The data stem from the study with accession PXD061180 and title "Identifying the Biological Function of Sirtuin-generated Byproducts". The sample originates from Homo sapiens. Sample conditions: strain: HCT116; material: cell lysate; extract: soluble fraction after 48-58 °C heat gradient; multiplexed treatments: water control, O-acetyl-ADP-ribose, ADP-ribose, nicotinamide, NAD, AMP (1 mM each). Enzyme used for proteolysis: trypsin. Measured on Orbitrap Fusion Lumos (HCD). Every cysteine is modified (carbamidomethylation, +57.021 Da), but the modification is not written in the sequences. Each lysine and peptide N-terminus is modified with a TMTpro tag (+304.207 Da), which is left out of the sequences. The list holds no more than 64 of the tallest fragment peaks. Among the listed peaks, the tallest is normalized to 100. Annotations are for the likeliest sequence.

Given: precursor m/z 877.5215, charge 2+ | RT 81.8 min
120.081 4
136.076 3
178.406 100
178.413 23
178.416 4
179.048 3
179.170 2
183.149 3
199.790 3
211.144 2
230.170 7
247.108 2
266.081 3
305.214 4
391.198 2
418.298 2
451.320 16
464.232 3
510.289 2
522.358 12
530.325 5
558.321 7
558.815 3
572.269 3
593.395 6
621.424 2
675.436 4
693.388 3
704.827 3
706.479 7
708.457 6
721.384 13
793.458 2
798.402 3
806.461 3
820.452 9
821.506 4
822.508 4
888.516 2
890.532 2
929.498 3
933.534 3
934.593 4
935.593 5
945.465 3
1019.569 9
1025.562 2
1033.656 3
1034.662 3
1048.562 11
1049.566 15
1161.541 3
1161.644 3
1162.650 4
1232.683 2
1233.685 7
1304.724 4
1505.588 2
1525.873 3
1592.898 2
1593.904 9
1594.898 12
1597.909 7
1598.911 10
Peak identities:
imm(Y)	136.076
tag ion	305.214
y1	451.320
y2	522.358
a3	530.325
b3	558.321
y3	593.395
a4	693.388
y4	706.479
b4	721.384
b5	820.452
y5	821.506
y5 M+1	822.508
b6	933.534
y6	934.593
y7	1033.656
y7 M+1	1034.662
b7	1048.562
b8	1161.644
b8 M+1	1162.650
b9	1232.683
Best match: D(-h2o)GVYVLDLAAK
Assignment confidence: strong
Modified residues: dehydration on D1 | Chemical formula: C69[13C]14H134N14[15N]4O22 | Calculated monoisotopic mass: 1753.0271 Da | Mass error: +0.8 ppm | Intensity explained: 30% | Backbone bonds with an ion: 8 of 10 | Protein's organism: Homo sapiens | Residues the ladder does not order: D1-V3